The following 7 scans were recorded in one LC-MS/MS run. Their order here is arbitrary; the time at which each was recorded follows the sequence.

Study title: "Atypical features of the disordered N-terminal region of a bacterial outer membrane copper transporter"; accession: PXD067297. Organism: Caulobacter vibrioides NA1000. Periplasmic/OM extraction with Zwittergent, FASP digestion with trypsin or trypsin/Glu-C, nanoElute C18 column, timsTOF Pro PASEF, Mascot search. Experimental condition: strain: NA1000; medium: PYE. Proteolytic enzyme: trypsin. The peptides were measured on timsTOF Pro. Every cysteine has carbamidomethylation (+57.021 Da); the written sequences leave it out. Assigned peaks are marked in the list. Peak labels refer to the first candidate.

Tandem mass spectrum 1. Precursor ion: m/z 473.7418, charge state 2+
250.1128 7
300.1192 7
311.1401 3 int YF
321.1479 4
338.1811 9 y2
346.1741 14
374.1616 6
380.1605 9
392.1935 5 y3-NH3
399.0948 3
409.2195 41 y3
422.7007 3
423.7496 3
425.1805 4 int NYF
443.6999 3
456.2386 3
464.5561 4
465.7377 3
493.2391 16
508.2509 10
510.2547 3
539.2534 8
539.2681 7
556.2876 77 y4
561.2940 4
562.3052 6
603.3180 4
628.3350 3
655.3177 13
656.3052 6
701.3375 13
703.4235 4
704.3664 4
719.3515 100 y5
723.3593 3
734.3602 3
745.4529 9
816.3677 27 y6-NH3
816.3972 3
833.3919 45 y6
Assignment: LNYFAYR
Est. probability: 99%
RT (min): 30.7

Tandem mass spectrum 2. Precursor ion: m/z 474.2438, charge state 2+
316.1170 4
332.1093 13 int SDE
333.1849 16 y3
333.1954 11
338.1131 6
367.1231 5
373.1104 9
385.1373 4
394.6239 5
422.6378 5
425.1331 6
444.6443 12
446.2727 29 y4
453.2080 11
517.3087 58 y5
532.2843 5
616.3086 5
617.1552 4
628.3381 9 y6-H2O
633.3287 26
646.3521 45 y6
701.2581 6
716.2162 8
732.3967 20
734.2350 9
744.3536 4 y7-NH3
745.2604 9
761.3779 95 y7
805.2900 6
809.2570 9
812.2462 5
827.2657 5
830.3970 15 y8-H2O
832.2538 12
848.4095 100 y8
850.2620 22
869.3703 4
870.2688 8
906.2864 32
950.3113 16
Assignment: VSDEALSAR
Est. probability: 99%
RT (min): 14.9

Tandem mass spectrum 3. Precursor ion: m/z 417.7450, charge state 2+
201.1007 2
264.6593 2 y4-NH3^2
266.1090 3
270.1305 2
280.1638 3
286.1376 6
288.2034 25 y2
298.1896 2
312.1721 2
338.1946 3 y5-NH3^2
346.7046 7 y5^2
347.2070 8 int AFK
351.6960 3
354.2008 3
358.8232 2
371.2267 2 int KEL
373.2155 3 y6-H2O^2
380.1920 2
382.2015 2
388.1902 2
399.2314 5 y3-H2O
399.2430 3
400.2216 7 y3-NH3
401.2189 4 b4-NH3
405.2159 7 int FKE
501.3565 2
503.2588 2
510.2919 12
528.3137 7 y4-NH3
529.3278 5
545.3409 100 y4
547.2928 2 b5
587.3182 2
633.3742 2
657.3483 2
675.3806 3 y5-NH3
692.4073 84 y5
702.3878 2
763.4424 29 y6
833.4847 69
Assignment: AAFKELR
Est. probability: 98%
RT (min): 15.4

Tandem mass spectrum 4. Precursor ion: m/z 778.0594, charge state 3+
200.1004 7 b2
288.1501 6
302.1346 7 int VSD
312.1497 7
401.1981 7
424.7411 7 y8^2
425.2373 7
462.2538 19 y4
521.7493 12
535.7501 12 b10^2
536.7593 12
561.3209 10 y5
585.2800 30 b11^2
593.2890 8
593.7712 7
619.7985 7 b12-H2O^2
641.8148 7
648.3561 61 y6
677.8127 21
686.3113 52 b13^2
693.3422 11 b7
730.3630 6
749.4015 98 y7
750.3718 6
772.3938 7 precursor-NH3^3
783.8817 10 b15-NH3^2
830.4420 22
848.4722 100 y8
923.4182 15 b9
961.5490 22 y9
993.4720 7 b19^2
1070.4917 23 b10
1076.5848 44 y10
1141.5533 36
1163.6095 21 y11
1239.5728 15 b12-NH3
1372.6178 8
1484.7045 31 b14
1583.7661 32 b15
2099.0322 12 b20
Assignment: AQAEHVGTEFVSDIVTSVDLSK
Est. probability: 99%
RT (min): 48.9

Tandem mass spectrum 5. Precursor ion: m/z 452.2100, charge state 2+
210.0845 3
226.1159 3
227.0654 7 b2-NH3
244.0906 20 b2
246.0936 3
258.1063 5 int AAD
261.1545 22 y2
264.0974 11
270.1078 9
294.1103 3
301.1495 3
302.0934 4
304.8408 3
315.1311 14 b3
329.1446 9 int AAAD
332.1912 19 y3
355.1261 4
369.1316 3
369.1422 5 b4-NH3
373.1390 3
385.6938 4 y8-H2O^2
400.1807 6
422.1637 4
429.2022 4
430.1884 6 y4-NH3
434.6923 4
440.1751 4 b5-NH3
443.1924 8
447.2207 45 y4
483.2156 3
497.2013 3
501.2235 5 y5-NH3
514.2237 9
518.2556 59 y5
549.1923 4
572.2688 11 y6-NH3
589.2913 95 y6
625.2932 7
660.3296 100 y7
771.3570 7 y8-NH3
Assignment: DQAAADANK
Est. probability: 99%
RT (min): 1.6

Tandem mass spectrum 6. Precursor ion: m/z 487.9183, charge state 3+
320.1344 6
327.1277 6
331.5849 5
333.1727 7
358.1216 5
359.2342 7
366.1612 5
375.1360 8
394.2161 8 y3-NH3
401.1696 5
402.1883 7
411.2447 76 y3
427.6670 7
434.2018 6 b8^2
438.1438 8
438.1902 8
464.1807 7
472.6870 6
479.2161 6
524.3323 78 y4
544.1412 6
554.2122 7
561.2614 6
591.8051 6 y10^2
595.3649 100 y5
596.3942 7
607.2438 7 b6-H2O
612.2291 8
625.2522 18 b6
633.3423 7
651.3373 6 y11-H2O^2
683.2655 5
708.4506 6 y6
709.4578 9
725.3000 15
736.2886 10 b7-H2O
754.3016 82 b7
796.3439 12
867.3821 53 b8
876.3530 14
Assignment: AAHTDEELAIVHR
Est. probability: 99%
RT (min): 20.6

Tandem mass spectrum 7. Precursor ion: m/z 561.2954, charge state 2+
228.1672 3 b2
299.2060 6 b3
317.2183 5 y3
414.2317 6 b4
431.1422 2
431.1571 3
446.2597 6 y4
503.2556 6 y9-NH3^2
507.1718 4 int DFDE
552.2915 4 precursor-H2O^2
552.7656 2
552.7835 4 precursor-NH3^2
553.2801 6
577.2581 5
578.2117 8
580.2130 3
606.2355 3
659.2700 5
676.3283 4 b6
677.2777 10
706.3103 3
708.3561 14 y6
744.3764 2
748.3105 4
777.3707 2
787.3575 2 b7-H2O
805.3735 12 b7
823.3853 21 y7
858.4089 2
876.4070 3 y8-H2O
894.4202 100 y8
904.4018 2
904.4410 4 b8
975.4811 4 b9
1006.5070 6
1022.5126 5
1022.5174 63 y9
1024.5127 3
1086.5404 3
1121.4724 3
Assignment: VKADFDEVAK
Est. probability: 99%
RT (min): 19.5